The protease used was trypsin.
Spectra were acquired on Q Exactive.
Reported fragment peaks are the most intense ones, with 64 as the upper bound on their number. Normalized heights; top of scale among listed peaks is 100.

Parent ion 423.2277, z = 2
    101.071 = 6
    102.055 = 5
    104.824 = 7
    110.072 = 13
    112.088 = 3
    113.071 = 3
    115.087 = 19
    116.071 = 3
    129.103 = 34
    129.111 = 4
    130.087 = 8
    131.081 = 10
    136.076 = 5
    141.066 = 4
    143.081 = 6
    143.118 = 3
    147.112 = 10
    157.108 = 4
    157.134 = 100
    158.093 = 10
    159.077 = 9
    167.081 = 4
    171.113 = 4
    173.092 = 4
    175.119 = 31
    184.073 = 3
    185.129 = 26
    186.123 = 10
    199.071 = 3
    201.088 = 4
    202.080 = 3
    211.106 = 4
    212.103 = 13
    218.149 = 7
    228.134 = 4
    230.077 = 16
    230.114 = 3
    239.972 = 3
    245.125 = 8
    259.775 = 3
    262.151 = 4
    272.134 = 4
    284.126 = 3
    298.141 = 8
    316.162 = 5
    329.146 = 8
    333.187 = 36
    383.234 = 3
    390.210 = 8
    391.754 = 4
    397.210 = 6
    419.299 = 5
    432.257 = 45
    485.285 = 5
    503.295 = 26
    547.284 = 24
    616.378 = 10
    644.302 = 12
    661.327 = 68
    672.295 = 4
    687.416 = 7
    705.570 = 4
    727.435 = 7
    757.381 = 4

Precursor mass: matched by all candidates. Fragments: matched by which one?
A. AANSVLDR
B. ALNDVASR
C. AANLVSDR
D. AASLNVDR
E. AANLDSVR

Pick B, ALNDVASR.

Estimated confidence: 99%
Peak identities:
| m/z | ion |
|---|---|
| 112.088 | R-NH3 immonium |
| 131.081 | internal AS-CO |
| 141.066 | internal AS-H2O |
| 143.118 | internal VA-CO |
| 157.108 | y1-H2O+ |
| 157.134 | a2+ |
| 158.093 | y1-NH3+ |
| 159.077 | internal AS |
| 171.113 | internal VA |
| 175.119 | y1+ |
| 185.129 | b2+ |
| 202.080 | internal ND-CO |
| 228.134 | internal LN |
| 230.077 | internal ND |
| 245.125 | y2-NH3+ |
| 262.151 | y2+ |
| 316.162 | y3-NH3+ |
| 329.146 | internal NDV |
| 333.187 | y3+ |
| 432.257 | y4+ |
| 547.284 | y5+ |
| 644.302 | y6-NH3+ |
| 661.327 | y6+ |
| 757.381 | y7-NH3+ |